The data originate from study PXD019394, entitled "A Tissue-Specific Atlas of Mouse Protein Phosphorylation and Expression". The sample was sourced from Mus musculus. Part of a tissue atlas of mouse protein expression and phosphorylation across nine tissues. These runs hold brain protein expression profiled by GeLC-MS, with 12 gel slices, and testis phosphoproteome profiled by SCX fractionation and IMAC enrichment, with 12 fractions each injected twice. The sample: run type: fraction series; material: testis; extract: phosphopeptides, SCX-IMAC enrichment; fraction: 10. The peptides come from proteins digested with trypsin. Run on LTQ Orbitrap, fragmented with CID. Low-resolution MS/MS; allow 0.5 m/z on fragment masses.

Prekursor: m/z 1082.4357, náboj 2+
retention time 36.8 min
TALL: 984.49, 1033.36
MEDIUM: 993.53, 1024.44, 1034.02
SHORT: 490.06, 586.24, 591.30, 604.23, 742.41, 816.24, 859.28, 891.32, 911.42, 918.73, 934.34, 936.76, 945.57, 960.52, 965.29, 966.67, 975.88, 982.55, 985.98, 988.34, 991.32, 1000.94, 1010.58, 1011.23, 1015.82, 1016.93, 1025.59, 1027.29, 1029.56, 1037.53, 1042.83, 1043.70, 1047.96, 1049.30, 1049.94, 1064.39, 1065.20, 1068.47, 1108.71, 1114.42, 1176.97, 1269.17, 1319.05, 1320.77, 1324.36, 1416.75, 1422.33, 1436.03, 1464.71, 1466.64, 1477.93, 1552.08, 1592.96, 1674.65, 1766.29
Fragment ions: 1422.33 y12 | 742.41 b6 | 1416.75 b12 | 1324.36 y12-H3PO4 | 911.42 y16-H3PO4 2+ | 1033.36 parent-H3PO4 2+
Possible identities:
1. IMGFHRPGS[Phospho]GS[Phospho]EEENQTK (55%)
2. IMGFHRPGS[Phospho]GSEEENQT[Phospho]K (25%)
3. IMGFHRPGSGS[Phospho]EEENQT[Phospho]K (10%)
Source protein: Guided entry of tail-anchored proteins factor CAMLG (Camlg, P49070)
Residues: 45-62
Protein's organism: Mus musculus